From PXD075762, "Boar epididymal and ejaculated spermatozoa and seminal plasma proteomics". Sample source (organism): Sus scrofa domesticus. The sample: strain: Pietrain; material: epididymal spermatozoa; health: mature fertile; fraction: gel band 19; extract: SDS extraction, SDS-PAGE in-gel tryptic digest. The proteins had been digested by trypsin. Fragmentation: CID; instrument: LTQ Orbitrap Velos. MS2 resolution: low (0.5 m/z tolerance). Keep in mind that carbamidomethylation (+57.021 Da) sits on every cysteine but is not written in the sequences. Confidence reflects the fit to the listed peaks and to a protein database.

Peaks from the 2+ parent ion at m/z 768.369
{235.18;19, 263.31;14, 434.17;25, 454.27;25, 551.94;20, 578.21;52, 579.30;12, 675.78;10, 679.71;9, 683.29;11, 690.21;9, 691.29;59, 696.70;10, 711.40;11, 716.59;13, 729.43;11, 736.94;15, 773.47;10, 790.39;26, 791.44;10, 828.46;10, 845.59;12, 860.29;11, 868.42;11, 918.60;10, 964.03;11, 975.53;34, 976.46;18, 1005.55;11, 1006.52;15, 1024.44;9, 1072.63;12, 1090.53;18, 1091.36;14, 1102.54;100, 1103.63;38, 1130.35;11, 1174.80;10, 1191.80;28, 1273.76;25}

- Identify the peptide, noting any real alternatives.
  1. YVGNPSQVLNCER	0.99

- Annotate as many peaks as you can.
  235.18 = a2+, 434.17 = b4+, 551.94 = y9++, 578.21 = y4+, 579.30 = y4+ isotope, 691.29 = y5+, 790.39 = y6+, 791.44 = y6+ isotope, 828.46 = b8-NH3+, 918.60 = y7+, 1005.55 = y8+, 1072.63 = b10+, 1102.54 = y9+, 1103.63 = y9+ isotope

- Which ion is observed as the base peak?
  At m/z 1102.54: y9+, corresponding to the last 9 residues (PSQVLNCER), charge 1+.

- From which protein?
  Nuclear pore complex protein Nup155 (A0A8D1QV09), residues 1393 to 1405; it is shared, with other genes numbering 23.

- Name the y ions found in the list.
  y4, y5, y6, y7, y8 and y9.

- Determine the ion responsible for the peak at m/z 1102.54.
  The ion observed at m/z 1102.54 is y9+. It represents the last 9 residues (PSQVLNCER), charge 1+.